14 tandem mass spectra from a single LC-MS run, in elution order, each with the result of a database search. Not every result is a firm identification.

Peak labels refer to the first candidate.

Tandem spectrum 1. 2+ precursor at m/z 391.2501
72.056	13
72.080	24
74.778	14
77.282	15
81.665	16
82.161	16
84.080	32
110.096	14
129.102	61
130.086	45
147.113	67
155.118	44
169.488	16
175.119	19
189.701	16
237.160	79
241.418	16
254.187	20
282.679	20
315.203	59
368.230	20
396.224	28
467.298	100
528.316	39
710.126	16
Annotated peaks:
72.08	imm V
84.08	imm K-NH3
129.10	y1-H2O+
130.09	y1-NH3+
147.11	y1+
237.16	b2-NH3+
254.19	b2+
282.68	b5++
315.20	y3+
467.30	b4+
528.32	y5+
Top candidate: [+26.0157]-VKVNPAK
Estimated probability: 85%
Other candidates: anything else (prob. 15%)

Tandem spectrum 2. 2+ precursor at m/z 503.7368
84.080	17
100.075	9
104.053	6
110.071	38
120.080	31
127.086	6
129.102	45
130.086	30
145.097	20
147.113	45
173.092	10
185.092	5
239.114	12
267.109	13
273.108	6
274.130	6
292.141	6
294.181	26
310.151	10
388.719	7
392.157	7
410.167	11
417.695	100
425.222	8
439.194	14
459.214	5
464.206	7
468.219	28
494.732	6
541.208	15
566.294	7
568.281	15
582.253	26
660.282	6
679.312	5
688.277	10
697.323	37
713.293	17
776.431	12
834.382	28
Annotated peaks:
84.08	imm K-NH3
104.05	imm M
110.07	imm H
120.08	imm F
129.10	y1-H2O+
130.09	y1-NH3+
145.10	a2+
147.11	y1+
173.09	b2+
239.11	internal TH
267.11	internal HE
273.11	internal EE[+14.0157]
292.14	b3-H2O+
294.18	y2+
310.15	b3+
392.16	internal HEE[+14.0157]-H2O
410.17	internal HEE[+14.0157]
417.70	y6++
425.22	y3+
439.19	b4+
459.21	y7-H2O++
468.22	y7++
494.73	parent-H2O++
541.21	internal HEE[+14.0157]M
568.28	y4+
582.25	b5+
679.31	y5-H2O+
697.32	y5+
713.29	b6+
834.38	y6+
Top candidate: ATHEE[+14.0157]MFK
Estimated probability: 90%

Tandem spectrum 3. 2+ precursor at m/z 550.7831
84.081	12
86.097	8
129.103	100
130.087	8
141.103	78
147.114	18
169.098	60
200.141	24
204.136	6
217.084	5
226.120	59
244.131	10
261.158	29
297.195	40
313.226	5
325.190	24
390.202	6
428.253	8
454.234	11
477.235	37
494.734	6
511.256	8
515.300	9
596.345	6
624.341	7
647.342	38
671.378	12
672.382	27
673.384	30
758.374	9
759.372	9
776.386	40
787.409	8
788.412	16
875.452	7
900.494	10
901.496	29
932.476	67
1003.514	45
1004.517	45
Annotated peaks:
84.08	imm K-NH3
86.10	imm L/I
129.10	y1-H2O+
130.09	y1-NH3+
141.10	a2+
147.11	y1+
169.10	b2+
217.08	internal SE
226.12	b3+
244.13	y2-NH3+
261.16	y2+
297.20	a4+
325.19	b4+
390.20	y3+
454.23	b5+
477.24	y4+
511.26	b6+
596.35	a7+
624.34	b7+
647.34	y6+
758.37	y7-H2O+
776.39	y7+
875.45	y8+
932.48	y9+
1003.51	y10+
1004.52	y10+ M+1
Top candidate: PAGVEGISENK
Estimated probability: 99%

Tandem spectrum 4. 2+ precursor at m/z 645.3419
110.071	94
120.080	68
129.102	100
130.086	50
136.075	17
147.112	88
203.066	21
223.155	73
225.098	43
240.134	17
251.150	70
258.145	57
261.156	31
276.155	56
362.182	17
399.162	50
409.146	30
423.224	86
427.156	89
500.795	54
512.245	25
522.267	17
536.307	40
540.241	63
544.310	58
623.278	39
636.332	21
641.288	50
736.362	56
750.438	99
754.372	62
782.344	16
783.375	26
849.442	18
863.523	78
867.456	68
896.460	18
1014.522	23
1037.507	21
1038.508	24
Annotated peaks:
110.07	imm H
120.08	imm F
129.10	y1-H2O+
130.09	y1-NH3+
147.11	y1+
203.07	b2+
223.16	internal HI-CO
225.10	internal SH
251.15	internal HI
258.15	y2-H2O+
276.16	y2+
399.16	a4+
409.15	b4-H2O+
423.22	y3+
427.16	b4+
500.80	y8++
512.25	a5+
536.31	y4+
540.24	b5+
544.31	y9++
623.28	b6-H2O+
636.33	parent-H2O++
641.29	b6+
736.36	b7-H2O+
750.44	y6+
754.37	b7+
849.44	b8-H2O+
863.52	y7+
867.46	b8+
1014.52	b9+
Top candidate: SDSHITIIFEK
Estimated probability: 99%

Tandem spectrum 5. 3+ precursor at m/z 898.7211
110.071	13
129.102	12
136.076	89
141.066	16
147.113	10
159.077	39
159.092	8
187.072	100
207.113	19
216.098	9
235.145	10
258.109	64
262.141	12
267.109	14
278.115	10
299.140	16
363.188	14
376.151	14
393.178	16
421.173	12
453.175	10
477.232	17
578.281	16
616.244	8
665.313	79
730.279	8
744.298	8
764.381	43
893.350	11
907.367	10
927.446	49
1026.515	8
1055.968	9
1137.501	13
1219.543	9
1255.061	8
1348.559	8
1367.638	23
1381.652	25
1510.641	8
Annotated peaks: no assignments
Top candidate: unassigned

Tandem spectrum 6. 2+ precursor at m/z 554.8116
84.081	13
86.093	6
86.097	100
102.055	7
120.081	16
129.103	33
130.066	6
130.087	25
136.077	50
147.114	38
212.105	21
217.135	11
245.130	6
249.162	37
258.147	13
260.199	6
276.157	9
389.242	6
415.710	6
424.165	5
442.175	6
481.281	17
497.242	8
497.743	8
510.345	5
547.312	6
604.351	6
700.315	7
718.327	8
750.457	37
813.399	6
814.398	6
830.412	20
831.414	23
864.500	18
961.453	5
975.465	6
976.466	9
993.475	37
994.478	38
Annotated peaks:
84.08	imm K-NH3
86.10	imm L/I
120.08	imm F
129.10	y1-H2O+
130.09	y1-NH3+
147.11	y1+
212.11	internal PN
217.14	a2+
245.13	b2+
260.20	y2+
481.28	y8++
510.35	y4+
604.35	internal PE[+14.0157]HLL
750.46	y6+
831.41	b7-H2O+
864.50	y7+
Top candidate: FPNPE[+14.0157]HLLK
Estimated probability: 90%

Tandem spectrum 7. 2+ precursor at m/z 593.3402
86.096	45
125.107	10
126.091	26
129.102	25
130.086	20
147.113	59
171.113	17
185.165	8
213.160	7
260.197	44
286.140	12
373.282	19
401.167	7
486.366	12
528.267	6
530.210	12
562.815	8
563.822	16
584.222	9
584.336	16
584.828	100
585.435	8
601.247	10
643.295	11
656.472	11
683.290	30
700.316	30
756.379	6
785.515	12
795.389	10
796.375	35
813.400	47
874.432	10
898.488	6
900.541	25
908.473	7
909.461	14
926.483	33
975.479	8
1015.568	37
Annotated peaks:
86.10	imm L/I
129.10	y1-H2O+
130.09	y1-NH3+
147.11	y1+
171.11	b1+
185.17	internal VL-CO
213.16	internal VL
260.20	y2+
286.14	b2+
373.28	y3+
401.17	b3+
486.37	y4+
530.21	b4+
584.22	b5-NH3+
584.34	parent-H2O++
584.83	parent-NH3++
585.44	y5+
601.25	b5+
656.47	y6+
683.29	b6-NH3+
700.32	b6+
785.52	y7+
795.39	b7-H2O+
796.38	b7-NH3+
813.40	b7+
898.49	a8+
900.54	y8+
908.47	b8-H2O+
909.46	b8-NH3+
926.48	b8+
1015.57	y9+
Top candidate: [+42.0106]-KDDEAVLLIK
Estimated probability: 90%

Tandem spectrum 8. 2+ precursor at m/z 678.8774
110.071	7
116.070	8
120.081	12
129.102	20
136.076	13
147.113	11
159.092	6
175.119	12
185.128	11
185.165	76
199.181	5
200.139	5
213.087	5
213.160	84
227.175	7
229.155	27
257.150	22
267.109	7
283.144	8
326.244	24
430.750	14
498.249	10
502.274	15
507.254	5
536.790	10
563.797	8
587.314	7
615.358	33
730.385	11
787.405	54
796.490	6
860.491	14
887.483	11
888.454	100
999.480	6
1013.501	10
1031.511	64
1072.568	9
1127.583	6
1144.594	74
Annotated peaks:
175.12	y1+
185.17	a2+
199.18	internal IL-CO
213.16	b2+
227.18	internal IL
229.16	internal LE[+14.0157]-CO
257.15	internal LE[+14.0157]
326.24	b3+
502.27	y4+
507.25	y9-H2O++
563.80	y10-H2O++
615.36	y5+
730.39	y6+
787.41	y7+
888.45	y8+
1013.50	y9-H2O+
1031.51	y9+
1144.59	y10+
Top candidate: VILE[+14.0157]TGDLNNVR
Estimated probability: 90%

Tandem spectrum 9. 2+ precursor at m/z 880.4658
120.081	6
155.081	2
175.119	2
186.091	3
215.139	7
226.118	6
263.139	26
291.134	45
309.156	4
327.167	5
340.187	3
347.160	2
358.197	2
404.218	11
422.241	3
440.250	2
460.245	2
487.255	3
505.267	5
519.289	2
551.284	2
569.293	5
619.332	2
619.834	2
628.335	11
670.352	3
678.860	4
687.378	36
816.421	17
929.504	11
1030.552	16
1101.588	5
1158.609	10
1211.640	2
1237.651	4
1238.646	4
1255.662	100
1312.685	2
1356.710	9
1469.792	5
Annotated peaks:
120.08	imm F
155.08	internal PG
175.12	y1+
215.14	internal LT
226.12	internal PGA
263.14	a2+
291.13	b2+
327.17	internal TPGA
340.19	internal IEP
358.20	internal E[+14.0157]LT
404.22	b3+
440.25	internal PGATI
487.26	b4-H2O+
505.27	b4+
519.29	y5+
569.29	internal PGATIE
619.33	y13-H2O++
619.83	y13-H2O++ M+1
628.34	y13++
670.35	y7-NH3+
678.86	y14++
687.38	y7+
816.42	y8+
929.50	y9+
1030.55	y10+
1101.59	y11+
1158.61	y12+
1237.65	y13-H2O+
1238.65	y13-NH3+
1255.66	y13+
1356.71	y14+
1469.79	y15+
Top candidate: FE[+14.0157]LTPGATIEPASGTVR
Estimated probability: 90%

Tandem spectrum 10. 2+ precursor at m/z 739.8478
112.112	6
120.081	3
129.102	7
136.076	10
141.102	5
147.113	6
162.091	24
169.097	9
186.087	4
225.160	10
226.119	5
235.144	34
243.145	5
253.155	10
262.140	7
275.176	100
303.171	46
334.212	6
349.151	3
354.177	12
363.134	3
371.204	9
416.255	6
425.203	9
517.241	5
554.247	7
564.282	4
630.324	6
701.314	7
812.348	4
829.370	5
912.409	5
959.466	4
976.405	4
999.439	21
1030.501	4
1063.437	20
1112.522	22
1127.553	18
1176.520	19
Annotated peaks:
112.11	a1+
120.08	imm F
129.10	y1-H2O+
136.08	imm Y
147.11	y1+
262.14	y2+
275.18	a2+
303.17	b2+
363.13	internal SM[+15.9949]Q
416.26	b3+
425.20	y3+
554.25	y4+
701.31	y5+
812.35	y6-NH3+
829.37	y6+
912.41	y7-CH4SO+
976.41	y7+
999.44	y8-CH4SO+
1063.44	y8+
1112.52	y9-CH4SO+
1176.52	y9+
Top candidate: [+26.0157]-LYLSM[+15.9949]QFEYDK
Estimated probability: 85%
Other candidates: anything else (prob. 15%)

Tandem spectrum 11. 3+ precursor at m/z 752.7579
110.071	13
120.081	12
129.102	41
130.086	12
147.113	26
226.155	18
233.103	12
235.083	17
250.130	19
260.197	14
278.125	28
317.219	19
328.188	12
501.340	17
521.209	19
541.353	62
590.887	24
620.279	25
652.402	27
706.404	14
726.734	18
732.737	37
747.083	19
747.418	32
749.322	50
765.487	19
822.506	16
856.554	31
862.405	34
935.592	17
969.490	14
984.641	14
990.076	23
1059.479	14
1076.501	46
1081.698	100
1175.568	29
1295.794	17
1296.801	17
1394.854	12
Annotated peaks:
110.07	imm H
129.10	y1-H2O+
130.09	y1-NH3+
147.11	y1+
226.16	internal PK
250.13	a2+
260.20	y2+
278.13	b2+
317.22	y3+
328.19	internal LVD
501.34	y5+
521.21	b4+
541.35	y10++
590.89	y11++
620.28	b5+
652.40	internal PKELLA
747.08	parent-NH3+++
747.42	parent-NH3+++ M+1
749.32	b6+
856.55	y8+
862.41	b7+
984.64	y9+
990.08	y18++
1059.48	b9-NH3+
1076.50	b9+
1081.70	y10+
1175.57	b10+
1295.79	y12+
1296.80	y12+ M+1
1394.85	y13+
Top candidate: [+26.0157]-NHENVELVDVPKELLALGLK
Estimated probability: 85%
Other candidates: anything else (prob. 15%)

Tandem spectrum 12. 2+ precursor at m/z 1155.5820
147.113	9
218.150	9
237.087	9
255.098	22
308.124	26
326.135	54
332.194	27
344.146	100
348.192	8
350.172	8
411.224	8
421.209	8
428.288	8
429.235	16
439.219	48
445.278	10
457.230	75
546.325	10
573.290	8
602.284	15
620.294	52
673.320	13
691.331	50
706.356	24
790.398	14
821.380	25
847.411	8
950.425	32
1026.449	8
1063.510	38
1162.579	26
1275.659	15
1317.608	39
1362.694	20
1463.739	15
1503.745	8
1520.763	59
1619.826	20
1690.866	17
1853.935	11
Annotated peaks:
147.11	y1+
218.15	y2+
255.10	b2-H2O+
326.14	b3-H2O+
332.19	y3+
344.15	b3+
348.19	internal AIY
429.24	a4+
439.22	b4-H2O+
445.28	y4+
457.23	b4+
546.33	y5+
602.28	b5-H2O+
620.29	b5+
673.32	b6-H2O+
691.33	b6+
706.36	y6+
790.40	b7+
821.38	y7+
950.43	y8+
1063.51	y9+
1162.58	y10+
1275.66	y11+
1362.69	y12+
1463.74	y13+
1503.75	y14-NH3+
1520.76	y14+
1619.83	y15+
1690.87	y16+
1853.94	y17+
Top candidate: [+42.0106]-ETAIYAVGTSLVIEDC[+57.0215]TINAK
Estimated probability: 85%
Other candidates: anything else (prob. 15%)

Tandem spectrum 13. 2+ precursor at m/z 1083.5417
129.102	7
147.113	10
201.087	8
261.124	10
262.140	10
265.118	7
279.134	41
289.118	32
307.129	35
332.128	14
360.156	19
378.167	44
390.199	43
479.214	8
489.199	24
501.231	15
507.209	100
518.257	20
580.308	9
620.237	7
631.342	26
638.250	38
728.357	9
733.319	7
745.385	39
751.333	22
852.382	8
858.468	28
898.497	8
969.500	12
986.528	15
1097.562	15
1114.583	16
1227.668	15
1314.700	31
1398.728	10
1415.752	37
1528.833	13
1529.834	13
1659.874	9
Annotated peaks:
129.10	y1-H2O+
147.11	y1+
201.09	internal AE
262.14	y2+
279.13	a2+
289.12	b2-H2O+
307.13	b2+
332.13	internal AEM
360.16	b3-H2O+
378.17	b3+
390.20	y4+
479.21	a4+
489.20	b4-H2O+
501.23	y5-NH3+
507.21	b4+
518.26	y5+
620.24	b5-H2O+
631.34	y6+
638.25	b5+
728.36	y7-NH3+
733.32	b6-H2O+
745.39	y7+
751.33	b6+
852.38	b7+
858.47	y8+
969.50	y9-NH3+
986.53	y9+
1097.56	y10-NH3+
1114.58	y10+
1227.67	y11+
1314.70	y12+
1398.73	y13-NH3+
1415.75	y13+
1528.83	y14+
1529.83	y14+ M+1
1659.87	y15+
Top candidate: [+42.0106]-TYAEMLTSLQQLNLQGADK
Estimated probability: 85%
Other candidates: anything else (prob. 15%)

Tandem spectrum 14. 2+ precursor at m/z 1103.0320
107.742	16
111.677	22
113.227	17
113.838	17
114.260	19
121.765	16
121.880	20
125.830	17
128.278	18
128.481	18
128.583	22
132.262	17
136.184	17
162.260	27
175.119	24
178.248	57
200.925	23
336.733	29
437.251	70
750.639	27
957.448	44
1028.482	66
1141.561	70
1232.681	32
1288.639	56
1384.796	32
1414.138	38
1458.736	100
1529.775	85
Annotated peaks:
175.12	y1+
437.25	y3+
957.45	y8+
1028.48	y9+
1141.56	y10+
1288.64	y11+
1458.74	y13+
1529.78	y14+
Top candidate: GFGGDELAGLFIAGNSFDYVR
Estimated probability: 90%

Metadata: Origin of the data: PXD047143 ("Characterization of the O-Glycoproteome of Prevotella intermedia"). The sample was obtained from Prevotella intermedia ATCC 25611 = DSM 20706. Protease for the digest: trypsin. Acquisition instrument: Orbitrap Fusion Lumos.